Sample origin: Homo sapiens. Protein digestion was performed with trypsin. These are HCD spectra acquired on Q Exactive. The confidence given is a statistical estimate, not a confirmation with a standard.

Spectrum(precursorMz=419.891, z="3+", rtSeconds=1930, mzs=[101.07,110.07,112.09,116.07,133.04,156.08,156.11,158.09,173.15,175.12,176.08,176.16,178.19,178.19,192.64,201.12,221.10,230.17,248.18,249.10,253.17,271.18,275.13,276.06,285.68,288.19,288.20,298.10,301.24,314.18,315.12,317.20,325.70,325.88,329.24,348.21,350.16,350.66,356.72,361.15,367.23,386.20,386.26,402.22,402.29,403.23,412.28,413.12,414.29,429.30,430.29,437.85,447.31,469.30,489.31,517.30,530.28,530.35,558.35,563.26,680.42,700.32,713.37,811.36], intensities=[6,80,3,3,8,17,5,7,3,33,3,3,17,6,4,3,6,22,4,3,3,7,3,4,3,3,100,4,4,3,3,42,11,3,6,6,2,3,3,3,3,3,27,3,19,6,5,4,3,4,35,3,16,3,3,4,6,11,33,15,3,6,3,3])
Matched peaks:
101.07,Q immonium
110.07,H immonium
112.09,R-NH3 immonium
133.04,C(cam) immonium
158.09,y1-NH3
175.12,y1
230.17,cleaved tag
271.18,y2-NH3
276.06,int. C(cam)N(deam)
288.20,y2
298.10,int. HC(cam)
317.20,b1
348.21,b4++
350.66,y5++
386.20,y3-NH3
402.29,a2
403.23,y3
412.28,b2-H2O
413.12,int. HC(cam)N(deam)
430.29,b2
530.35,a3
558.35,b3
563.26,y4
700.32,y5
811.36,y6-NH3
Likeliest peptide: (tmt)-SIQHC(cam)N(deam)IR, 99%
Molecular formula: C49[13C]4H89N16[15N]O16S | Cleavages seen: 7 of 7 | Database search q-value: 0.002 | From protein: Fibrillin-1 (FBN1, P35555) | Residues: 115-122 | Organism: Homo sapiens | Measured neutral mass: 1256.651 Da | Stretches of unproven order: none